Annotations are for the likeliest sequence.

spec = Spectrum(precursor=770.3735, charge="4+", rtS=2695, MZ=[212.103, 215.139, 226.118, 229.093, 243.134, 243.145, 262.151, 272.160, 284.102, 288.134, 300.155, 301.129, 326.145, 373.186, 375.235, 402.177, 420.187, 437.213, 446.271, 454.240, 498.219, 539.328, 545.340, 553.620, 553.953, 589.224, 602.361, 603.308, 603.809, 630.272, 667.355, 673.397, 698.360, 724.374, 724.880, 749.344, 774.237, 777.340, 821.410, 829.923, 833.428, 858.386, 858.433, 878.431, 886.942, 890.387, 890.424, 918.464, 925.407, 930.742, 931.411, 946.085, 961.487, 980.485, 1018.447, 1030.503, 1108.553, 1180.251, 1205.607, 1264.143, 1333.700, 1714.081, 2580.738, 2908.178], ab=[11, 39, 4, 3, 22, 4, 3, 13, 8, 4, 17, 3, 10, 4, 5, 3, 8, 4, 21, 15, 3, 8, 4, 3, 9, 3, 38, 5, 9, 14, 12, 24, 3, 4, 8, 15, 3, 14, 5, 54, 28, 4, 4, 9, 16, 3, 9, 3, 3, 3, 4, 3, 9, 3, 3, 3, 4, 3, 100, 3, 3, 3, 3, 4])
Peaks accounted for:
* 212.103 = int(NP)
* 215.139 = int(IE-CO)
* 229.093 = int(NN)
* 243.134 = int(IE)
* 243.145 = int(NK)
* 262.151 = y2
* 272.160 = a2
* 288.134 = int(TW)
* 300.155 = b2
* 301.129 = int(WN)
* 326.145 = int(NPN)
* 373.186 = int(PFQ)
* 375.235 = y3
* 402.177 = int(TWN)
* 446.271 = y4
* 454.240 = int(PNNK)
* 498.219 = b4-H2O
* 545.340 = y5
* 553.620 = y15+++
* 602.361 = y6
* 603.308 = y11++
* 630.272 = b6
* 667.355 = y12++
* 673.397 = y7
* 698.360 = int(PNNKPF)
* 724.374 = y13++
* 749.344 = a7
* 777.340 = b7
* 821.410 = y15-NH3++
* 829.923 = y15++
* 833.428 = y8
* 878.431 = y16-NH3++
* 886.942 = y16++
* 890.424 = b8
* 961.487 = y9
* 1030.503 = y18++
* 1108.553 = y10
* 1205.607 = y11
* 1333.700 = y12
Assignment: [Carbamidomethyl]-IESEGGFIETWNPNNKPFQC[Carbamidomethyl]AGVALSR (confidence 65%) or something else (confidence 35%)

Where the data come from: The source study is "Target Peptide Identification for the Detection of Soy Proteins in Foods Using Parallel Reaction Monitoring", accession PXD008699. The sample was sourced from Glycine max. The sample: material: seed (soy ingredient); extract: Tris-HCl urea DTT PVPP buffer, tryptic digest. Proteolytic enzyme: trypsin. Setup: Q Exactive, HCD.